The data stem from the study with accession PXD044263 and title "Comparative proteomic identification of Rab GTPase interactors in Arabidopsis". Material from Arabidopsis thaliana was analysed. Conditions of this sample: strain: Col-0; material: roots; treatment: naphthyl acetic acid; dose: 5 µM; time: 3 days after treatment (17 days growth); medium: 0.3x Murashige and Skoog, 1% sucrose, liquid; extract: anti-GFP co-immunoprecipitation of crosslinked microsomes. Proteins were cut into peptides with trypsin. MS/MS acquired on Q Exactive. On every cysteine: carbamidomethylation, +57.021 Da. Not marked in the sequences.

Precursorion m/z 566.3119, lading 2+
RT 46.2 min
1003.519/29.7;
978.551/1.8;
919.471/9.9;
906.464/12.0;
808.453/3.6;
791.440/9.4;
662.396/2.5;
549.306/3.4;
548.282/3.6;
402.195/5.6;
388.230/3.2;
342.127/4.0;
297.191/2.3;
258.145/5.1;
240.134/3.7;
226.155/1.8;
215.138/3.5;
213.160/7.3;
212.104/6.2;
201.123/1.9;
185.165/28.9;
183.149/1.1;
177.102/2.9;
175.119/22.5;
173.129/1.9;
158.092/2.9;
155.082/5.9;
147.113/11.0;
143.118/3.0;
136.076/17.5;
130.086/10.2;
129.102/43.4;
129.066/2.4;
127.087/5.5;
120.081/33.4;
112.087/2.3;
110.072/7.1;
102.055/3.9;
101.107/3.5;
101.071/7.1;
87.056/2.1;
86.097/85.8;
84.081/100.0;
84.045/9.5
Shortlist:
1) KPDEINIFR - firm, 99%
Mods: none
Molecular formula: C51H82N14O15
Precursor mass error: +0.7 ppm
Bond coverage: 6 of 8
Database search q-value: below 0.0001
Precursor neutral mass: 1130.609 Da
Order taken from the database: N6-F8
Labelled peaks: imm(E-H2O) at 84.045, imm(K-NH3) at 84.081, imm(L/I) at 86.097, imm(N) at 87.056, a1 at 101.107, imm(E) at 102.055, imm(R-NH3) at 112.087, imm(F) at 120.081, y1-NH3 at 158.092, y1 at 175.119, b2 at 226.155, internal-PDE at 342.127, y4 at 549.306, y5 at 662.396, y6 at 791.440, y7 at 906.464, y8 at 1003.519